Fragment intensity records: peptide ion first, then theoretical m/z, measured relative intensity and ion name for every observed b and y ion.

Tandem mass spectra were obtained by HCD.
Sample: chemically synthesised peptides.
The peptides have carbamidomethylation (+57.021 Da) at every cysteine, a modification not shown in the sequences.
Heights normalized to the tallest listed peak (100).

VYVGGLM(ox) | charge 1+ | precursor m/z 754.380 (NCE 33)
166.053 100 y1
263.139 40 b2
279.137 36 y2
336.159 16 y3
362.207 2 b3
393.180 41 y4
419.229 2 b4
476.250 7 b5
492.249 24 y5
589.334 4 b6
655.312 5 y6

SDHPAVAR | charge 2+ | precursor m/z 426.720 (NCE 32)
175.119 8 y1
246.156 2 y2
257.161 7 y5 2+
325.690 10 y6 2+
340.125 15 b3
345.224 3 y3
416.262 9 y4
513.314 100 y5
650.373 3 y6

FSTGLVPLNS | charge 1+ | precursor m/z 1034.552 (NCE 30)
220.093 25 y2
235.108 2 b2
333.177 6 y3
393.177 4 b4
430.230 100 y4
506.261 15 b5
529.298 11 y5
605.329 7 b6

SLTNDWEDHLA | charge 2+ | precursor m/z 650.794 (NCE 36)
201.123 100 b2
203.139 10 y2
302.171 15 b3
340.198 57 y3
455.225 37 y4
531.241 5 b5
584.267 38 y5
770.347 40 y6
885.374 33 y7
999.417 30 y8
1100.464 34 y9